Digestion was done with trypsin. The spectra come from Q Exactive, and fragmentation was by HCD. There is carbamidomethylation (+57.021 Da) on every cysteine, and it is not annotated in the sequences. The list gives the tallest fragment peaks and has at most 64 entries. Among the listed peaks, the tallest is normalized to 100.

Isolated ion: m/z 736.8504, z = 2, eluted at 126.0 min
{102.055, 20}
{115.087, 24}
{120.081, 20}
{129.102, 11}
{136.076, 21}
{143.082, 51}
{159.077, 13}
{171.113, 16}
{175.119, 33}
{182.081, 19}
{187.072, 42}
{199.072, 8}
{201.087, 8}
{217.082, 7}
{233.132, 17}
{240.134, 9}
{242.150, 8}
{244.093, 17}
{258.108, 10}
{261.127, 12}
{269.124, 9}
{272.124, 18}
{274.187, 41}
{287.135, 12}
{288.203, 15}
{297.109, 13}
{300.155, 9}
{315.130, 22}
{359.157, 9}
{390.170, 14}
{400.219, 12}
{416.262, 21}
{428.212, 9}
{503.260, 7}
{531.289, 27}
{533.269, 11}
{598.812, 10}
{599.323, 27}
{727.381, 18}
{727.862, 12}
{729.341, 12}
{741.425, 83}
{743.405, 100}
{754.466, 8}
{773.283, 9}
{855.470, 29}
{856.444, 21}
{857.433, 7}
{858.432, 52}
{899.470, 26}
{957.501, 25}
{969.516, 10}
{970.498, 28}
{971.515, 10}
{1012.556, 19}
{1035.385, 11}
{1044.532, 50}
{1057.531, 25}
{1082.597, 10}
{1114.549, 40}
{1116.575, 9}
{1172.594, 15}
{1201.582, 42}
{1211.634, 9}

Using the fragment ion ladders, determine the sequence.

The uncharged mass of the precursor at m/z 736.8504 (2+) is 1471.686 Da.

y series, C-terminal residue first, counted from water plus a proton (19.018):
y1 175.119: +156.101 = R
y2 288.203: +113.084 = L/I
y3 416.262: +128.059 = Q
y4 531.289: +115.027 = D
y6 741.425: +210.136 = a gap that could be L/I + P
y7 855.470: +114.045 = N
y8 970.498: +115.028 = D
y9 1057.531: +87.033 = S
y10 1114.549: +57.018 = G
y11 1201.582: +87.033 = S
Gap between the last y ion and the whole peptide (MH+): 271.11 = a gap that could be D + R

b ladder, starting at 1.007 for a proton, read from the N-terminus:
b2 143.082: +142.075 = a gap consistent with A + A
b3 272.124: +129.042 = E
b4 359.157: +87.033 = S

Combined: [gap 142.075]ESGSDN[gap 210.136]DQLR. These steps give only the mass of each gap. Leu and Ile weigh the same, so both are written L.

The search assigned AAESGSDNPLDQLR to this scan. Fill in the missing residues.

142.075 = AA (calculated 142.074)
210.136 = PL (calculated 210.137)
Total: 1471.690 Da calculated, 1471.686 Da from the precursor.

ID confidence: very high, 99%
Annotated peaks:
ion	m/z
y(6)	741.43
b(2)	143.08
y(11)	1201.58
y(10)	1114.55
y(1)	175.12
y(7)	855.47
y(8)	970.50
y(4)	531.29
y(9)	1057.53
a(2)	115.09
y(3)	416.26
E immonium	102.06
b(3)	272.12
y(2)	288.20
b(4)	359.16